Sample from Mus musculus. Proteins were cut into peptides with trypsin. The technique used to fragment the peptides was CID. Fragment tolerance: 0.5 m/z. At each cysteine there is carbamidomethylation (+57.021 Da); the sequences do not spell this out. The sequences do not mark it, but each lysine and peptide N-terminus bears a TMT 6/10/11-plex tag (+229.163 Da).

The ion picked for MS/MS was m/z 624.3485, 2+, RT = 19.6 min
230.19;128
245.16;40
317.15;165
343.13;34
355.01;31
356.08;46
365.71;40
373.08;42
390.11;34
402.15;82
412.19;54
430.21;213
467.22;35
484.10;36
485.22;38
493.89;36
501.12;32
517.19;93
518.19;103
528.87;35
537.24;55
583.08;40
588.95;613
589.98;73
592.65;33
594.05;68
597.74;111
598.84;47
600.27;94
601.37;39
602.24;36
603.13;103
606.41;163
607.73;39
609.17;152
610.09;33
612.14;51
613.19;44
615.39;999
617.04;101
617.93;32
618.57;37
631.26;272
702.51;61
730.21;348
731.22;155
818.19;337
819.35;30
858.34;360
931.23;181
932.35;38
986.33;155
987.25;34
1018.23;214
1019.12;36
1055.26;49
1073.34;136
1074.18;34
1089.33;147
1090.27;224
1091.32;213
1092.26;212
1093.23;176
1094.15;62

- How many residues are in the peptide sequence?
  9 residues in total.

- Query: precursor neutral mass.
  With 1.00728 as the proton mass, (m/z − 1.00728) × 2 = 1246.682 Da.

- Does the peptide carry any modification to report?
  None to report.

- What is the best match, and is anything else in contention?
  SISNVQQSR 99%

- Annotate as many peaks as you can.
  390.11: y(3)+ | 518.19: y(4)+ | 617.04: y(5)+ | 818.19: y(7)+ | 931.23: y(8)+ | 317.15: b(1)+ | 430.21: b(2)+ | 517.19: b(3)+ | 631.26: b(4)+ | 730.21: b(5)+ | 858.34: b(6)+ | 986.33: b(7)+ | 1073.34: b(8)+ | 373.08: y(3)-NH3+ | 501.12: y(4)-NH3+ | 412.19: b(2)-H2O+ | 1055.26: b(8)-H2O+ | 402.15: a(2)+ | 615.39: precursor-H2O++ | 617.93: y(5)+ 13C | 819.35: y(7)+ 13C | 932.35: y(8)+ 13C | 987.25: b(7)+ 13C | 1074.18: b(8)+ 13C

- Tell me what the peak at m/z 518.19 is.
  What appears at m/z 518.19 is y(4)+, namely the last 4 residues (QQSR), charge 1+.

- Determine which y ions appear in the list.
  y3, y4, y5, y7 and y8.